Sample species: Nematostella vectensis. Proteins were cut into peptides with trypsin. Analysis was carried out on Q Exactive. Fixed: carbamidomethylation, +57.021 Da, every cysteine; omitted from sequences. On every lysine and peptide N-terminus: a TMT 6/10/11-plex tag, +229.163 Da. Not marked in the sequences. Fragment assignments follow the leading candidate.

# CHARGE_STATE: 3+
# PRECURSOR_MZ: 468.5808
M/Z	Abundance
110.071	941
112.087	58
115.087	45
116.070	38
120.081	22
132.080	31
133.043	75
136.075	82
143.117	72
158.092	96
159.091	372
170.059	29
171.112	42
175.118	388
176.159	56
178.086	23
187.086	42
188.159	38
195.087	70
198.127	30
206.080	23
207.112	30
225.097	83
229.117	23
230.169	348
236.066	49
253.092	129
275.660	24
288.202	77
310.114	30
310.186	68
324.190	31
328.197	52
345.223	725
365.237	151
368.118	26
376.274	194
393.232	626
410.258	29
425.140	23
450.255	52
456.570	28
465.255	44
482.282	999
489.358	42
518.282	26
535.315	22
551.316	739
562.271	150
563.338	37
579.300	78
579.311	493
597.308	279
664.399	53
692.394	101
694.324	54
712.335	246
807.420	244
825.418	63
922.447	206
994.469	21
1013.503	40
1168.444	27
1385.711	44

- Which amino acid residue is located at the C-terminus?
  R (arginine).

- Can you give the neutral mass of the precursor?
  1402.721 Da [(m/z − 1.00728) × 3].

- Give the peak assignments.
  175.12 = y1 +R, 288.20 = y2 +L, 345.22 = y3 +G, 482.28 = y4 +H, 597.31 = y5 +D, 712.34 = y6 +D, 825.42 = y7 +L, 393.23 = b1 +Y, 579.31 = b2 +W, 692.39 = b3 +L, 807.42 = b4 +D, 922.45 = b5 +D, 158.09 = y1-NH3, 328.20 = y3-NH3, 465.26 = y4-NH3, 579.30 = y5-H2O, 694.32 = y6-H2O, 994.47 = y8-NH3, 365.24 = a1, 551.32 = a2, 664.40 = a3, 143.12 = int GL-CO, 171.11 = int GL, 195.09 = int HG, 225.10 = int DH-CO, 229.12 = int LD, 253.09 = int DH, 310.11 = int DHG, 368.12 = int DDH, 425.14 = int DDHG, 110.07 = H immonium, 112.09 = R-NH3 immonium, 136.08 = Y immonium, 159.09 = W immonium, 230.17 = tag ion

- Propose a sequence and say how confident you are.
  - YWLDDHGLR | high

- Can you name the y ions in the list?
  y1, y2, y3, y4, y5, y6 and y7.